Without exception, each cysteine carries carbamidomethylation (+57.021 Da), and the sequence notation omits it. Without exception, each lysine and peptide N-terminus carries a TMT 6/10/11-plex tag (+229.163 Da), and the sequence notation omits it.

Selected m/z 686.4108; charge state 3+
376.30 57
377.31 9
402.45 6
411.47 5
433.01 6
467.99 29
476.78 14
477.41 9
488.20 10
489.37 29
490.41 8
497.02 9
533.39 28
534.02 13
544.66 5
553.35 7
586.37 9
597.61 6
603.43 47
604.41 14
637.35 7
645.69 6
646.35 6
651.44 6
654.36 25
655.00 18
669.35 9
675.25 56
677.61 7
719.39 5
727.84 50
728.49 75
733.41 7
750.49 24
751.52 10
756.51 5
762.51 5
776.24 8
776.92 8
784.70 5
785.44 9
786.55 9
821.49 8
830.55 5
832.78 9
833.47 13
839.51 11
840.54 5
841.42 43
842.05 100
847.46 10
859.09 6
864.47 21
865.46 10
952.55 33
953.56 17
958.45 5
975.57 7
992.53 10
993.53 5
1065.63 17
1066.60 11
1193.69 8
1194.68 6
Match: LFFTTILQNFNLK - firm
Calculated mass: 2056.2127 Da
Mass error: -1.0 ppm
Explained intensity: 60%
Backbone bonds with an ion: 10 of 12
Protein's organism: Rattus norvegicus
Residues whose order the peaks leave open: L1-F2
Fragment annotation:
  376.30 y1
  377.31 y1 M+1
  467.99 b6-H2O^2
  476.78 b6^2
  489.37 y2
  497.02 y6^2
  533.39 b7^2
  553.35 y7^2
  586.37 y3-NH3
  597.61 b8^2
  603.43 y3
  604.41 y3 M+1
  637.35 b3
  651.44 y9-H2O^2
  654.36 b9^2
  727.84 b10^2
  733.41 y4-NH3
  750.49 y4
  751.52 y4 M+1
  784.70 y11^2
  785.44 b11^2
  821.49 b5-H2O
  839.51 b5
  840.54 b5 M+1
  841.42 b12^2
  847.46 y5-NH3
  864.47 y5
  865.46 y5 M+1
  952.55 b6
  953.56 b6 M+1
  975.57 y6-NH3
  992.53 y6
  993.53 y6 M+1
  1065.63 b7
  1066.60 b7 M+1
  1193.69 b8
  1194.68 b8 M+1

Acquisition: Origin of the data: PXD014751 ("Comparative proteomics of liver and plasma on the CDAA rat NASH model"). Species of origin: Rattus norvegicus. Liver homogenised, or plasma depleted of six abundant proteins; SDS denaturation, TCEP/iodoacetamide, acetone precipitation, trypsin/LysC digest, TMT labelling, high-pH reversed-phase fractionation into 8 fractions; nanoLC C18 75 cm, Orbitrap Fusion Lumos SPS-MS3. Recorded for this sample: strain: Han Wistar (RjHan:WI); time: 12 weeks on diet; diet: CDAA and CSAA animals mixed in one TMT plex. Protease used: trypsin. Setup: Orbitrap Fusion Lumos, CID. The fragment scans are low resolution (about ±0.5 m/z).